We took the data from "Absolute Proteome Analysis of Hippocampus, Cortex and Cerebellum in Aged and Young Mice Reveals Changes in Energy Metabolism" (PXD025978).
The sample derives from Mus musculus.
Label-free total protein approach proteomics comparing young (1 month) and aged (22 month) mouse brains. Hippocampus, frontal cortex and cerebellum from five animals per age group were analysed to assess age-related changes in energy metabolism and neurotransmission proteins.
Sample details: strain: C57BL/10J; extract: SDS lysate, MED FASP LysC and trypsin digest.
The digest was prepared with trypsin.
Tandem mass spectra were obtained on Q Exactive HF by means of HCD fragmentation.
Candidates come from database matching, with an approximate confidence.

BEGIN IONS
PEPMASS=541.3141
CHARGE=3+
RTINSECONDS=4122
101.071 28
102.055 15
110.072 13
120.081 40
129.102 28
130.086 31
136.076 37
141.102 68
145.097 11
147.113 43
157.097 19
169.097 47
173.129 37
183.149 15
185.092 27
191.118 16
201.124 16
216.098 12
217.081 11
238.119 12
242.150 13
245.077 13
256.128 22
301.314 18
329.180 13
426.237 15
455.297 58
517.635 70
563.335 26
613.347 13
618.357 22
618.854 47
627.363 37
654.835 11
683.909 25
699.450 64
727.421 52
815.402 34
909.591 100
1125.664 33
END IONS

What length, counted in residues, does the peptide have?
15 residues.

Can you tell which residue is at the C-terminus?
Lysine [K].

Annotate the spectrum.
y1 +K 147.113
y6 699.450
y8 +PL 909.591
y8^2 455.297
y10 +SE 1125.664
y10^2 563.335
y11^2 +Q 627.363
y12^2 +L 683.909
y13^2 +S 727.421
y14^3 +P 517.635
b2 +AP 169.097
b3 +S 256.128
y1-H2O 129.102
y1-NH3 130.086
y11-H2O^2 618.357
y11-NH3^2 618.854
b3-H2O 238.119
a2 141.102
int. PS-CO 157.097
int. SL-CO 173.129
int. PS 185.092
int. SL 201.124
int. QS 216.098
int. SE 217.081
int. LQ 242.150
int. SLQ 329.180
int. PSLQ 426.237
imm Q 101.071
imm E 102.055

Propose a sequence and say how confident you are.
{"APSLQSEPLPRLSVK": 0.99}